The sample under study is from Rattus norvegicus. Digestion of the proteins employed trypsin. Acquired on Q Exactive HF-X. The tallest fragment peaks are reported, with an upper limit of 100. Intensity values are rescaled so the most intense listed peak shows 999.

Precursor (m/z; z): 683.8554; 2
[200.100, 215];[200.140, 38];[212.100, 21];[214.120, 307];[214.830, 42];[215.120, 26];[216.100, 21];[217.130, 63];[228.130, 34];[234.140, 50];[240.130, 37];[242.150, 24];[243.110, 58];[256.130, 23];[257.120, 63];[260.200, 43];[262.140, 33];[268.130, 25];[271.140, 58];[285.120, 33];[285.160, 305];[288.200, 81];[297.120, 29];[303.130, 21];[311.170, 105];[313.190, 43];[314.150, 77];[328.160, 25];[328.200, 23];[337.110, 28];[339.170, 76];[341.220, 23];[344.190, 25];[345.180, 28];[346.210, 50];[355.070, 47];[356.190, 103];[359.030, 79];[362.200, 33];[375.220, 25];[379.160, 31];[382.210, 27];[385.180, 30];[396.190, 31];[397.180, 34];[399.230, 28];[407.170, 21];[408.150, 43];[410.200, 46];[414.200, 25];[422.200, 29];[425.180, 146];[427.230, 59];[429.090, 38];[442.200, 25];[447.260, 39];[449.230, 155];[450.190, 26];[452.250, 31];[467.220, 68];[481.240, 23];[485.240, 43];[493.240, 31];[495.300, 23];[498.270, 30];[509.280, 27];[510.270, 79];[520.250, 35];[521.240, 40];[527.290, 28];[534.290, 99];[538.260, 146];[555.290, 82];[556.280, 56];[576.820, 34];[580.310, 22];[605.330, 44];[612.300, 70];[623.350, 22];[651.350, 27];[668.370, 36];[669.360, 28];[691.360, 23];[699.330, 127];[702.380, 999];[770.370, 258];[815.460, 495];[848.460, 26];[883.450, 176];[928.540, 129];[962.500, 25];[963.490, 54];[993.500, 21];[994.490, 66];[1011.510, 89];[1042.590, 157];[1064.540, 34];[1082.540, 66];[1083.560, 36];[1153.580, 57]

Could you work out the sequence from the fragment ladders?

Precursor m/z = 683.8554, charge = 2+, neutral mass = 1365.696 Da.

y ions in order from the C-terminus, measured from water plus a proton (19.018):
y ion 362.200: +343.182 = a gap (residues unknown)
y ion 449.230: +87.030 = S
y ion 612.300: +163.070 = Y
y ion 699.330: +87.030 = S
y ion 770.370: +71.040 = A
y ion 883.450: +113.080 = L/I
y ion 1011.510: +128.060 = Q
y ion 1082.540: +71.030 = A
y ion 1153.580: +71.040 = A
End of the y ladder to MH+: 213.12 = possibly G + R, or N + V (order not shown)

b fragments, read from the N-terminus, starting with one proton (1.007):
b2 214.120: +213.113 = possibly G + R, or N + V (order not shown)
b3 285.160: +71.040 = A
b4 356.190: +71.030 = A
b ion 668.370: +312.180 = a gap (residues unknown)

Sequence with mass gaps: <gap 213.113>AAQLASYS<gap 343.182>. Leu and Ile weigh the same, so both are written L.

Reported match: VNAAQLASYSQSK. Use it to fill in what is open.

213.113 = VN (calculated 213.111)
343.182 = QSK (calculated 343.186)
The peptide's calculated mass is 1365.689 Da.

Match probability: 99%
Marked peaks:
y3 362.20
y4 449.23
y5 612.30
y6 699.33
y7 770.37
y8 883.45
y9 1011.51
y10 1082.54
y11 1153.58
b2 214.12
b3 285.16
b4 356.19
b7 668.37
y3-H2O 344.19
y3-NH3 345.18
y9-H2O 993.50
y9-NH3 994.49
y10-H2O 1064.54
b3-NH3 268.13
b4-NH3 339.17
b5-NH3 467.22
b6-NH3 580.31
b7-NH3 651.35
a4 328.20
internal AAQ 271.14
internal SQS-H2O 285.12
internal SQS 303.13
internal YSQ 379.16
internal NAAQ 385.18